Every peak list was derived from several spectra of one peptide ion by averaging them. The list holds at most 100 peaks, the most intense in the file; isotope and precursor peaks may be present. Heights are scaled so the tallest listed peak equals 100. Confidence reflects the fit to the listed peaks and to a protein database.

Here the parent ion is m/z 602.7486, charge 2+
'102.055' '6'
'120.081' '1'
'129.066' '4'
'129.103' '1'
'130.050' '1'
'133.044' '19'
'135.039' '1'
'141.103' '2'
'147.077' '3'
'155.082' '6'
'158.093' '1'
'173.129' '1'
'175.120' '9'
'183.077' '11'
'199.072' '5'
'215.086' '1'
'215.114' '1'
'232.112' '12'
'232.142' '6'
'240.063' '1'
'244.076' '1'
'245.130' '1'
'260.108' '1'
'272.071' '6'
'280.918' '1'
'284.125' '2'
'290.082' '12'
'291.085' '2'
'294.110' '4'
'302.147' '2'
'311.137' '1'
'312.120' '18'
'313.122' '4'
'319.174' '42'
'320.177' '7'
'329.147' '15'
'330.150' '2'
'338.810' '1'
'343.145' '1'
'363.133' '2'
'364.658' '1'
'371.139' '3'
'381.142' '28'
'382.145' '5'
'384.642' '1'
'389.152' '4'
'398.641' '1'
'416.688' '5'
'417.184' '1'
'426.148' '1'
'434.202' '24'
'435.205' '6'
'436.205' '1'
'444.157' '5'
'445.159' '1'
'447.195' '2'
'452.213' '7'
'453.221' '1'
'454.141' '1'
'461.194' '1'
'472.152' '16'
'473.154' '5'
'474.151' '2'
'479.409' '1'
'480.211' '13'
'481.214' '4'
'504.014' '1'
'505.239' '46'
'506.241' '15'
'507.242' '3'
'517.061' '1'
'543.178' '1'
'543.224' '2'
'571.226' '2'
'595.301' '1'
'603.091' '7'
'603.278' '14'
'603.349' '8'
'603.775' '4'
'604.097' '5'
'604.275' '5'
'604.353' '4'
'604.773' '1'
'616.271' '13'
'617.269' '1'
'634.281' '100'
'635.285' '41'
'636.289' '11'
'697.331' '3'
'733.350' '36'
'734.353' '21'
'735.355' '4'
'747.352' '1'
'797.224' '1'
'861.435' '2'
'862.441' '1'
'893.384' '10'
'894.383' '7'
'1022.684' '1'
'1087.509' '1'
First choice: E[-18.0106]AEC[+57.0215]VEADSGR (99%)
Mods: cyclisation to pyroglutamate on E1 and carbamidomethylation on C4 | Elemental formula: C46H73N15O21S | Calculated monoisotopic mass: 1203.4826 Da | Backbone bonds with an ion: 9 of 10 | Residues whose order the peaks leave open: E1-A2
Fragment matches: y6 634.281, y5 505.239, y3 319.174, y6 isotope 635.285, y7 733.350, y4 434.202, y7 isotope 734.353, immonium C(cam) 133.044, b3 312.120, b4 472.152, y5 isotope 506.241, y6-H2O 616.271, internal-C[+57.0215]V-CO 232.112, internal-EC[+57.0215] 290.082, y6 2nd isotope 636.289, b2 183.077, y8 893.384, y1 175.120, y3 isotope 320.177, y8 isotope 894.383, a2 155.082, y2 232.142, immonium E 102.055, y4 isotope 435.205, internal-EC[+57.0215]-H2O 272.071, a4 444.157, b4 isotope 473.154, y7 2nd isotope 735.355, internal-EC[+57.0215]V 389.152, b3-H2O 294.110, b3 isotope 313.122, internal-EC[+57.0215]V-H2O 371.139, y5 2nd isotope 507.242, a3 284.125, y8++ 447.195, b5 571.226, y3-NH3 302.147, b4 2nd isotope 474.151, internal-EC[+57.0215] isotope 291.085, a5 543.224, y6-H2O isotope 617.269, internal-C[+57.0215]V 260.108, y2-NH3 215.114, a4 isotope 445.159, y4 2nd isotope 436.205, b4-H2O 454.141, y1-NH3 158.093

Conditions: Material from Homo sapiens was analysed. Fragmentation: HCD.